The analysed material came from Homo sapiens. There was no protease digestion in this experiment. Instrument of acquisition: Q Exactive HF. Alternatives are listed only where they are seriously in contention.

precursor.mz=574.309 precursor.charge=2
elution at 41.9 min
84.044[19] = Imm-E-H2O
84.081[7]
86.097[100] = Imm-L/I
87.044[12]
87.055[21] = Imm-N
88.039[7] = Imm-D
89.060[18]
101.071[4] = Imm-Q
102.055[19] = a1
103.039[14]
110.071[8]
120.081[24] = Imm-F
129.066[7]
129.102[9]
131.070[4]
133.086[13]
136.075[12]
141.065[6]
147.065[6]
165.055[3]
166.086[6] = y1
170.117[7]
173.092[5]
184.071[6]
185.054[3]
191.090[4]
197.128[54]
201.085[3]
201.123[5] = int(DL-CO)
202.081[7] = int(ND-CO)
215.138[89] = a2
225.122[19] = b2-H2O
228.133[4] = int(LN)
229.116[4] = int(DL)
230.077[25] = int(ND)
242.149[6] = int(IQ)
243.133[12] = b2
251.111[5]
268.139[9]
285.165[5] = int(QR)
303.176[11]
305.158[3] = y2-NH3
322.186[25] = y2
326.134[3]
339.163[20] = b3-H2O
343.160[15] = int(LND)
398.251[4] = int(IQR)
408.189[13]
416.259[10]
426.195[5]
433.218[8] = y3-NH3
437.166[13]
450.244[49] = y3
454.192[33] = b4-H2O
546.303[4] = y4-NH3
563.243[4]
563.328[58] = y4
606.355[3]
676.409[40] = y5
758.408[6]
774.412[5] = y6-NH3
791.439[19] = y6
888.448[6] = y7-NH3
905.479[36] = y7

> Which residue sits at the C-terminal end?
Residue: phenylalanine (F).

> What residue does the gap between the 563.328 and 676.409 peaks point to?
Delta = 113.081; match: leucine or isoleucine (L/I) (residue mass 113.084).

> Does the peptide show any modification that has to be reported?
No modification to report.

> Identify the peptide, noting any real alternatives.
ELNDLIQRF
P(correct): 99%

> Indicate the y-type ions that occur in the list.
y1, y2, y3, y4, y5, y6 and y7.

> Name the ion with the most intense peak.
For m/z 86.097, the assignment is Imm-L/I: the immonium ion of leucine or isoleucine.

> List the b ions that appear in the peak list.
b2.

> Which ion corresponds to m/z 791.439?
m/z: 791.439 | Ion: y6 | Description: the last 6 residues (DLIQRF), charge 1+